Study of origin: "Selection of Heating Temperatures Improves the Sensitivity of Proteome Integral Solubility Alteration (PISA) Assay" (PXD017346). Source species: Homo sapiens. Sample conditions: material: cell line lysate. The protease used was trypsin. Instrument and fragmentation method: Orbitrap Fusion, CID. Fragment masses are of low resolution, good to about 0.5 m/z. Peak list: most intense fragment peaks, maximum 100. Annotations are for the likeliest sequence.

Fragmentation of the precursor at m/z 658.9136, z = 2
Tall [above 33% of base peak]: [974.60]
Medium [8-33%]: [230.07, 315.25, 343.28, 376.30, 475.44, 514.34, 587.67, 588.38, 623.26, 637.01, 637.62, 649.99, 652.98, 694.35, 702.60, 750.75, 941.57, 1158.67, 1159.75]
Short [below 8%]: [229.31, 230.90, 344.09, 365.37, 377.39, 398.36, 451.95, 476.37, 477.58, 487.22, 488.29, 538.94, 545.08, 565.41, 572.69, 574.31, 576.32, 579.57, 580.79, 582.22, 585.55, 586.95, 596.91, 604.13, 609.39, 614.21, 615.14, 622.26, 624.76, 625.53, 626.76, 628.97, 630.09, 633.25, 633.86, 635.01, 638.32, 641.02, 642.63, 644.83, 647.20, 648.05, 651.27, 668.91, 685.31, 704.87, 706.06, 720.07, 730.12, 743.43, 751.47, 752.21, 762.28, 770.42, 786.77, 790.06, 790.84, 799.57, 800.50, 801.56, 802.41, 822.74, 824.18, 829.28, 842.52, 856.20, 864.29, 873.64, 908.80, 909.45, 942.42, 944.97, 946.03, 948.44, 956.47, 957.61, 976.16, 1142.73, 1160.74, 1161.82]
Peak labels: 376.30 y1 | 475.44 y2 | 974.60 y7 | 343.28 b1 | 743.43 b5 | 842.52 b6 | 941.57 b7 | 315.25 a1 | 649.99 prec-H2O 2+ | 377.39 y1 M+1 | 476.37 y2 M+1 | 942.42 b7 M+1
Shortlist:
1. [+229.1629]-LPSSEVVK[+229.1629], good
Modifications: a TMT 6/10/11-plex tag on the N-terminus and a TMT 6/10/11-plex tag on K8
Molecular formula: C54[13C]8H107N11[15N]2O17
Theoretical neutral mass: 1315.8117 Da
Error: +0.7 ppm
Share of listed intensity explained: 36%
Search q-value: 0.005
Protein match: TRAF-interacting protein with FHA domain-containing protein A (TIFA, Q96CG3)
Position in protein: 41-48
Neutral mass: 1315.813 Da